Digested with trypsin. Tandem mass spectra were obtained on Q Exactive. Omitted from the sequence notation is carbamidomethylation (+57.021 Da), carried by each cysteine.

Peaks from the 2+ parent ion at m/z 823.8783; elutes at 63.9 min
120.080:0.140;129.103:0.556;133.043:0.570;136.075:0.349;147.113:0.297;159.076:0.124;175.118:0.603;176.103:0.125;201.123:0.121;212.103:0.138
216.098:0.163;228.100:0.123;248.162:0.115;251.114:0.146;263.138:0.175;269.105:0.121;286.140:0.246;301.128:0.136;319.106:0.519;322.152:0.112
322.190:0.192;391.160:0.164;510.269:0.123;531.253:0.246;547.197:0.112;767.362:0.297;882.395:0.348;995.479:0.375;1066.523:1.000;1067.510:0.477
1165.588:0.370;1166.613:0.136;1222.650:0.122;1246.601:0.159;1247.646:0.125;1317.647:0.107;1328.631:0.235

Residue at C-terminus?
Residue: arginine (R).

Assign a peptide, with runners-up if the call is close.
#1 TGCYVALDQEAYTR (99%)

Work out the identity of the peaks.
C(cam) immonium 133.043, Y immonium 136.075, b2 159.076, y1 175.118, internal-YV 263.138, b3 319.106, y4 510.269, y6 767.362, y7 882.395, y8 995.479, y9 1066.523, y10 1165.588, y11 1328.631

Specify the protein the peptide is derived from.
Arachidonate--CoA ligase (Slc27a4, A6JTS4), residues 622 to 635.

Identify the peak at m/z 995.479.
Peak m/z 995.479 -> y8: the last 8 residues (LDQEAYTR), charge 1+.

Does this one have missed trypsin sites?
No missed cleavages.